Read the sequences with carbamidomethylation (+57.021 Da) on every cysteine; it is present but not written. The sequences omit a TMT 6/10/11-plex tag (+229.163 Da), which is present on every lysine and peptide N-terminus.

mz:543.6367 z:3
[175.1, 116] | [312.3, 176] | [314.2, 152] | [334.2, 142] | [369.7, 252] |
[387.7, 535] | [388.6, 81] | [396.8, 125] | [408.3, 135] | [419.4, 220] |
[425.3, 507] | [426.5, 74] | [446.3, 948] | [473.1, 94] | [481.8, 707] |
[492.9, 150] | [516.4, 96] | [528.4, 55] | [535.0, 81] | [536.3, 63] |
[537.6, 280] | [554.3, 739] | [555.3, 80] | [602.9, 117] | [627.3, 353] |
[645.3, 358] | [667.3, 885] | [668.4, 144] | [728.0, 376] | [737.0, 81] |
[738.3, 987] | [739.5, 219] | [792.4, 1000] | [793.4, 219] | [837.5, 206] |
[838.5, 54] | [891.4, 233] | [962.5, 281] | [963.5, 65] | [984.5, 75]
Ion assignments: 175.1 (y1), 312.3 (y2), 334.2 (y5²⁺), 369.7 (y6²⁺), 396.8 (b5²⁺), 419.4 (y7²⁺), 425.3 (y3), 446.3 (b6²⁺), 481.8 (b7²⁺), 492.9 (y8²⁺), 537.6 (prec-H2O³⁺), 554.3 (y4), 555.3 (y4 13C), 602.9 (b9²⁺), 645.3 (b4), 667.3 (y5), 668.4 (y5 13C), 728.0 (b11²⁺), 738.3 (y6), 739.5 (y6 13C), 792.4 (b5), 793.4 (b5 13C), 837.5 (y7), 838.5 (y7 13C), 891.4 (b6), 962.5 (b7), 963.5 (b7 13C), 984.5 (y8)
Peptide call: ENATFVALEIHR, 0.99
Modified residues: only the fixed ones; Elemental formula: C70[13C]4H118N19[15N]O21; Calculated monoisotopic mass: 1627.8885 Da; Error: -0.1 ppm; Backbone bonds with an ion: 8 of 11; Protein: Alpha-actinin A (PAPYR_10900, A0ABQ8U4V7); Location: 753-764; Measured neutral mass: 1627.888 Da

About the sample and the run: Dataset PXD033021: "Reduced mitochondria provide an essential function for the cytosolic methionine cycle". The sample under study is from Paratrimastix pyriformis. Sample details: material: cells; tmt channels: differential centrifugation subcellular fractions (LOPIT). Digest: trypsin. MS instrument: Orbitrap Fusion | fragmentation: CID. Fragments were measured at unit resolution, so match them within 0.5 m/z.